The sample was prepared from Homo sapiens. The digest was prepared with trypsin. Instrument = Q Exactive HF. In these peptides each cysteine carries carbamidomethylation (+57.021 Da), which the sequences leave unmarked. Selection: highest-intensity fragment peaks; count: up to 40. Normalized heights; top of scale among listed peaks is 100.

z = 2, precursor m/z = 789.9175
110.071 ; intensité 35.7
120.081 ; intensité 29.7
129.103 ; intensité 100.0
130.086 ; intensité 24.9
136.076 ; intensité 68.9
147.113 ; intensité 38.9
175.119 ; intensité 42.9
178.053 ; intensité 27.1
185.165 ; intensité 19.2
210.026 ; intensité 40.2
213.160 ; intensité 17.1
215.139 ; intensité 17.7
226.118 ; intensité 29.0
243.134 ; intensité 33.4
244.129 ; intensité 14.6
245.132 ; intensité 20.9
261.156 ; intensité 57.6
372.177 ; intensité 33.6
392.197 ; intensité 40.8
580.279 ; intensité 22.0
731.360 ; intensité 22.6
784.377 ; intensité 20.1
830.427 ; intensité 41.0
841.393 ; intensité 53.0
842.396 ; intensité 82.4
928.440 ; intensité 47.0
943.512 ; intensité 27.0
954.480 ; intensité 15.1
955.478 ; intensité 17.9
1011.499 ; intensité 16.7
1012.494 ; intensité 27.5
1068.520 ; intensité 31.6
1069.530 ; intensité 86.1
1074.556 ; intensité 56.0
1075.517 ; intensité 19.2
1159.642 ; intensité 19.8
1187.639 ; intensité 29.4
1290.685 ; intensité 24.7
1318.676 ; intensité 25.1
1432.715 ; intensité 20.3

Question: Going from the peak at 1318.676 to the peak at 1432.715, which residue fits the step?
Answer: Difference 114.039, in line with asparagine (N) (residue mass 114.043).

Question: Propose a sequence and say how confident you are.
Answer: RGQNFQVLMIMNK
Confidence: 99%

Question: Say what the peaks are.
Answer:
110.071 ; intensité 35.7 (?)
120.081 ; intensité 29.7 (Imm-F)
129.103 ; intensité 100.0 (y1-18)
130.086 ; intensité 24.9 (y1-17)
136.076 ; intensité 68.9 (?)
147.113 ; intensité 38.9 (y1)
175.119 ; intensité 42.9 (?)
178.053 ; intensité 27.1 (?)
185.165 ; intensité 19.2 (?)
210.026 ; intensité 40.2 (?)
213.160 ; intensité 17.1 (?)
215.139 ; intensité 17.7 (?)
226.118 ; intensité 29.0 (?)
243.134 ; intensité 33.4 (?)
244.129 ; intensité 14.6 (y2-17)
245.132 ; intensité 20.9 (?)
261.156 ; intensité 57.6 (y2)
372.177 ; intensité 33.6 (?)
392.197 ; intensité 40.8 (y3)
580.279 ; intensité 22.0 (?)
731.360 ; intensité 22.6 (b6)
784.377 ; intensité 20.1 (?)
830.427 ; intensité 41.0 (b7)
841.393 ; intensité 53.0 (?)
842.396 ; intensité 82.4 (?)
928.440 ; intensité 47.0 (?)
943.512 ; intensité 27.0 (b8)
954.480 ; intensité 15.1 (?)
955.478 ; intensité 17.9 (?)
1011.499 ; intensité 16.7 (?)
1012.494 ; intensité 27.5 (?)
1068.520 ; intensité 31.6 (?)
1069.530 ; intensité 86.1 (?)
1074.556 ; intensité 56.0 (b9)
1075.517 ; intensité 19.2 (?)
1159.642 ; intensité 19.8 (a10)
1187.639 ; intensité 29.4 (b10)
1290.685 ; intensité 24.7 (a11)
1318.676 ; intensité 25.1 (b11)
1432.715 ; intensité 20.3 (b12)

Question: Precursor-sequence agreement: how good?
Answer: The calculated m/z is 789.9158, so the error is +2.2 ppm.

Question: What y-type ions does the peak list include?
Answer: y1, y2 and y3.

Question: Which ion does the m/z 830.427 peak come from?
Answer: mz=830.427; ion=b7; description=the first 7 residues (RGQNFQV), charge 1+